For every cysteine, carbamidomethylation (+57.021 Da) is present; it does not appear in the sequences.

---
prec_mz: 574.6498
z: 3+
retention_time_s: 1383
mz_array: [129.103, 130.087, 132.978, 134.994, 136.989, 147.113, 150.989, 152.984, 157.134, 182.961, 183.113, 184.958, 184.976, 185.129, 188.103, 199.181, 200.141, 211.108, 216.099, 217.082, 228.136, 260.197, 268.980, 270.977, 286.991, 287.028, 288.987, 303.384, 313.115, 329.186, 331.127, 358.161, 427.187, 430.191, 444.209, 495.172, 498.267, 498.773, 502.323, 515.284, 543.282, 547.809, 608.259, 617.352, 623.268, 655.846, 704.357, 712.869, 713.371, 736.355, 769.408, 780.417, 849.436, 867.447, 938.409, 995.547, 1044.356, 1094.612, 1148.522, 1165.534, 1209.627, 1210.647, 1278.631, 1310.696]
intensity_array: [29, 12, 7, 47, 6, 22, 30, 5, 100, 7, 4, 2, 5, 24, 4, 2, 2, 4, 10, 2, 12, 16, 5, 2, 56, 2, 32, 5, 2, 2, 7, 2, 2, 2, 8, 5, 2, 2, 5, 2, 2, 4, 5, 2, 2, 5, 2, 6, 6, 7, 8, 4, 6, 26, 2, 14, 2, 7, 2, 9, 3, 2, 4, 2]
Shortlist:
- AILNTDVKSYDEIIK 0.99
Mods: none | Chemical formula: C77H128N18O26 | Theoretical neutral mass: 1720.9247 Da | Precursor error: +1.7 ppm | Matched intensity: 57%
Ions assigned:
147.11: y1
260.20: y2
502.32: y4
617.35: y5
780.42: y6
867.45: y7
995.55: y8
1094.61: y9
547.81: y9^2
1209.63: y10
1310.70: y11
655.85: y11^2
712.87: y12^2
769.41: y13^2
185.13: b2
129.10: y1-H2O
130.09: y1-NH3
849.44: y7-H2O
704.36: y12-NH3^2
157.13: a2
188.10: internal-NT-CO
200.14: internal-LN-CO
216.10: internal-NT
217.08: internal-TD
228.14: internal-LN
313.12: internal-NTD-H2O
331.13: internal-NTD
358.16: internal-DEI
430.19: internal-NTDV
444.21: internal-LNTD
495.17: internal-SYDE
713.37: y12^2 13C

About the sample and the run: Protease used: trypsin. Spectra from Q Exactive HF, fragmentation method HCD.